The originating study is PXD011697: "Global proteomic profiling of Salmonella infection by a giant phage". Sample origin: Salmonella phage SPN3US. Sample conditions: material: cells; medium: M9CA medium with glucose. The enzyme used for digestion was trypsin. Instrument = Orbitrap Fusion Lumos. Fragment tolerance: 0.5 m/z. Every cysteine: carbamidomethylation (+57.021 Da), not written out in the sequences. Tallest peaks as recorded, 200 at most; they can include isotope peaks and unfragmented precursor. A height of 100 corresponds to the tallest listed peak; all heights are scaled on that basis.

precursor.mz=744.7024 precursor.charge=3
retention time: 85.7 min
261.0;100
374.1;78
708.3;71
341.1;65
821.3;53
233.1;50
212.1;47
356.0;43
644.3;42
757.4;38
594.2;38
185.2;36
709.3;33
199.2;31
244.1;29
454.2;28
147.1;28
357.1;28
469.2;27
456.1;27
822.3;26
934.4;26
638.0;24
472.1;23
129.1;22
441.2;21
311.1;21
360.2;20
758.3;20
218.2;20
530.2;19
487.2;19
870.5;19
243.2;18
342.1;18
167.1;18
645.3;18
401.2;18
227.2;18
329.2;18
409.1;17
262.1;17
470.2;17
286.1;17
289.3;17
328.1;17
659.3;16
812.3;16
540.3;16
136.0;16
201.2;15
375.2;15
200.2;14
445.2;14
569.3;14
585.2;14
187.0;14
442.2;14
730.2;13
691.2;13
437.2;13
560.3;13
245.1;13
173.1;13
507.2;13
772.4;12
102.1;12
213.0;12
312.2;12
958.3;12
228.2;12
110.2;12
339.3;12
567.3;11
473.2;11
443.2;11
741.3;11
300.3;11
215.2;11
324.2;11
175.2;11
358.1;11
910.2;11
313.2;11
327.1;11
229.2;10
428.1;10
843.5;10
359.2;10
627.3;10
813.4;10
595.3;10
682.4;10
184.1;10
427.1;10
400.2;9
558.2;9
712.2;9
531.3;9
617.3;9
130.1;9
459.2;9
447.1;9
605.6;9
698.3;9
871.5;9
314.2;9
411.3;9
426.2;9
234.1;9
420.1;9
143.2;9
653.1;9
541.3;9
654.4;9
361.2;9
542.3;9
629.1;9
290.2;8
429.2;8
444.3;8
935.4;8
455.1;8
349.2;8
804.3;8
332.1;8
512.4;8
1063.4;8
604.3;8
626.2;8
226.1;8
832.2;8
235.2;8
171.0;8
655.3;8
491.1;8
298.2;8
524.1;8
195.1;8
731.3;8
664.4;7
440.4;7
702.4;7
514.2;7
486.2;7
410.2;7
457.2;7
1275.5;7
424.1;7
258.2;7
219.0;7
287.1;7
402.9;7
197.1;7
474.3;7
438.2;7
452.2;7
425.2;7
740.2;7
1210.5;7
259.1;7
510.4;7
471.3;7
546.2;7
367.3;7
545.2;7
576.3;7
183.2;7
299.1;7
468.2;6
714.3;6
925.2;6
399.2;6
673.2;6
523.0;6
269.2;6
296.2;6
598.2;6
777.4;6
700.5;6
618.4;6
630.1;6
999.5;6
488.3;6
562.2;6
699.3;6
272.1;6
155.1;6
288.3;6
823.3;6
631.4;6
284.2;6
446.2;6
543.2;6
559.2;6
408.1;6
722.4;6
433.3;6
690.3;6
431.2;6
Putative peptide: EMLIADGIDPNELLNSM[Oxidation]AAAK (confident, 99%)
Modifications: oxidation on M17; Molecular formula: C94H158N24O34S2; Calculated monoisotopic mass: 2231.0814 Da; Backbone bonds with an ion: 17 of 20; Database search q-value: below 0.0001; Order not fixed by the main ion series: E1-M2, P10-N11
Fragment annotation: 261.0 = b2 | 374.1 = b3 | 708.3 = y7 | 821.3 = y8 | 233.1 = a2 | 356.0 = b3-H2O | 594.2 = y6 | 709.3 = y7 iso1 | 147.1 = y1 | 469.2 = b4-H2O | 822.3 = y8 iso1 | 934.4 = y9 | 638.0 = y12++ | 129.1 = y1-H2O | 360.2 = y4 | 218.2 = y2 | 487.2 = b4 | 375.2 = b3 iso1 | 585.2 = b11++ | 730.2 = b7 | 507.2 = y5 | 958.3 = b9 | 843.5 = b8 | 595.3 = y6 iso1 | 558.2 = b5 | 935.4 = y9 iso1 | 804.3 = y8-NH3 | 1063.4 = y10 | 731.3 = b7 iso1 | 673.2 = b6 | 488.3 = b4 iso1 | 272.1 = y3-NH3